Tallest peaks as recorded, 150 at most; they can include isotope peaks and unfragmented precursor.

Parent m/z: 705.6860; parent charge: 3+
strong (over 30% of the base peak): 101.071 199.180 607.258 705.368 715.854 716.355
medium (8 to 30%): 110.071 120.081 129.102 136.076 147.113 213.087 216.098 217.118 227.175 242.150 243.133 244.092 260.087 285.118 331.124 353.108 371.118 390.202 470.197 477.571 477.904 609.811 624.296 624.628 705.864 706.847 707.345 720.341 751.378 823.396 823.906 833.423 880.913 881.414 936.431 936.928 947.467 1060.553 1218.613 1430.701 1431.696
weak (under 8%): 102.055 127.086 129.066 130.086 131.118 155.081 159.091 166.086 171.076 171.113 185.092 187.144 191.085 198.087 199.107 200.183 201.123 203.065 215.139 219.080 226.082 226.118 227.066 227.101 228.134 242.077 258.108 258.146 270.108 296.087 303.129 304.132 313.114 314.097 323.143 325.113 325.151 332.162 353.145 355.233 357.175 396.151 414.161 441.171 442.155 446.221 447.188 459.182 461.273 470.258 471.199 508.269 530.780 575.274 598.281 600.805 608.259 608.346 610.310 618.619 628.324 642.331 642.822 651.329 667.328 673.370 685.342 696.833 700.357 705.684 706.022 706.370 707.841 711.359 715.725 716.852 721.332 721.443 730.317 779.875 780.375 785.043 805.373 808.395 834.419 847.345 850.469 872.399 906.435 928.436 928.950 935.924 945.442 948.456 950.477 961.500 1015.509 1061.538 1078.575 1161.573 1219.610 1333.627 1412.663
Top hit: LLQDSGAPDGTLNIIHGQHE
P(correct): 0.99
PTMs: none; Elemental formula: C90H143N27O32; Theoretical neutral mass: 2114.0392 Da; Mass error: -1.5 ppm; Bond coverage: 15 of 19; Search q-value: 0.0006; From protein: Methylmalonate-semialdehyde/malonate-semialdehyde dehydrogenase [acylating], mitochondrial (ALDH6A1, Q02252); Organism: Homo sapiens; Cleavage: one end was not made by the enzyme; Residues whose order the peaks leave open: G10-T11, G17-Q18, H19-E20
Ions assigned: 715.85: y13(2+) | 199.18: a2 | 716.36: y13(2+) M+1 | 607.26: y5 | 101.07: Q immonium | 1430.70: y13 | 227.18: b2 | 720.34: y6 | 244.09: internal QD | 470.20: y4 | 285.12: y2 | 947.47: y8 | 110.07: H immonium | 609.81: y11(2+) | 823.40: y16(2+) | 1431.70: y13 M+1 | 331.12: internal QDS | 880.91: y17(2+) | 1060.55: y9 | 936.43: b10-H2O | 833.42: y7 | 260.09: internal DSG | 242.15: internal LQ | 881.41: y17(2+) M+1 | 751.38: y14(2+) | 1218.61: y11 | 213.09: internal PD | 216.10: internal SGA | 355.23: b3 | 242.08: internal DSG-H2O | 779.88: y15(2+) | 610.31: y11(2+) M+1 | 667.33: y12(2+) | 872.40: y17-NH3(2+) | 215.14: internal TL | 598.28: internal PDGTLN | 780.38: y15(2+) M+1 | 357.18: internal LQD | 226.12: internal GAP | 608.26: y5 M+1 | 270.11: internal PDG | 935.92: y18-H2O(2+) | 716.85: y13(2+) M+2 | 129.07: internal GA | 102.06: E immonium | 304.13: y5(2+) | 834.42: y7 M+1 | 470.26: b4 | 396.15: y3-NH3 | 530.78: y9(2+) | 185.09: internal PD-CO | 203.07: internal DS | 705.68: precursor(3+) | 228.13: internal LN | 200.18: a2 M+1 | 600.81: y11-H2O(2+) | 187.14: internal TL-CO | 1219.61: y11 M+1 | 313.11: internal QDS-H2O | 685.34: b7 | 323.14: internal HGQ | 471.20: y4 M+1 | 706.02: precursor(3+) M+1 | 198.09: y3-H2O(2+)

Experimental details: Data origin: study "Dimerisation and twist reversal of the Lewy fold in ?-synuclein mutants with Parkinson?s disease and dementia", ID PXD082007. The sample was obtained from Homo sapiens. The sample: material: brain; extract: sarkosyl-insoluble fraction; method: label-free LC-MS/MS, Q Exactive Plus. Protein cleavage by trypsin. Peptide fragmentation: HCD.